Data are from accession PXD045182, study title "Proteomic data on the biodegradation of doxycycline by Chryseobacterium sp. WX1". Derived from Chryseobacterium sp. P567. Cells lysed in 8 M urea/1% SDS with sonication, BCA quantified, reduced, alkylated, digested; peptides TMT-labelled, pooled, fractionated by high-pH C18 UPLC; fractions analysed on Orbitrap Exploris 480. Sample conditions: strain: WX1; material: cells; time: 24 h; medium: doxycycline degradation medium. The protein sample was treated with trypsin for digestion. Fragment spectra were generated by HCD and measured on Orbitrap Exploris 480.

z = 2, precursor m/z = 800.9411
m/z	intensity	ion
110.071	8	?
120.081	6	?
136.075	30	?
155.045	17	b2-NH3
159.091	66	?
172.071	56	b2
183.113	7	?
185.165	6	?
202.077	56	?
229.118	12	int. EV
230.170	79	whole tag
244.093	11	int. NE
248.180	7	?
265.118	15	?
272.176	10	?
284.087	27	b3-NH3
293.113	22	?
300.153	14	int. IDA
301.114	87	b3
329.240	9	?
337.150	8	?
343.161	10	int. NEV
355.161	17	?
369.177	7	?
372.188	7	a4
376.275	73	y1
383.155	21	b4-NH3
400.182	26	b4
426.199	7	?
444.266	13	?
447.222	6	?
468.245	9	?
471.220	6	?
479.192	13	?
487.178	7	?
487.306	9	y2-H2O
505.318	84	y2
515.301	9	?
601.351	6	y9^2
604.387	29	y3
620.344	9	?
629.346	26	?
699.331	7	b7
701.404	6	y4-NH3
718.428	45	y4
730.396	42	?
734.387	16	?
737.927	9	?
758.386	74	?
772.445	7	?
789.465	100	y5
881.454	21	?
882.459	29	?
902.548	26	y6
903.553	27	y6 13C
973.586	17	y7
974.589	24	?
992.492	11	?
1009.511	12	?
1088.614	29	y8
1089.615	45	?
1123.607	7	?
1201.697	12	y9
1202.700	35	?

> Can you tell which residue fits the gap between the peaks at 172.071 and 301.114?
The two peaks differ by 129.043; this matches glutamate (E), residue mass 129.043.

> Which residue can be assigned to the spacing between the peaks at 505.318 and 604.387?
Peak-to-peak difference 99.069; matches valine (V), residue mass 99.068.

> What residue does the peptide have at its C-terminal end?
K (lysine).

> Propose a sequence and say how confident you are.
- GNEVIDAIANVEK[+229.1629], 0.99

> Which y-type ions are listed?
y1, y2, y3, y4, y5, y6, y7, y8 and y9.

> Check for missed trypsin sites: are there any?
Missed sites: 0.

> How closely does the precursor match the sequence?
The deviation from the calculated m/z of 800.9408 is +0.3 ppm.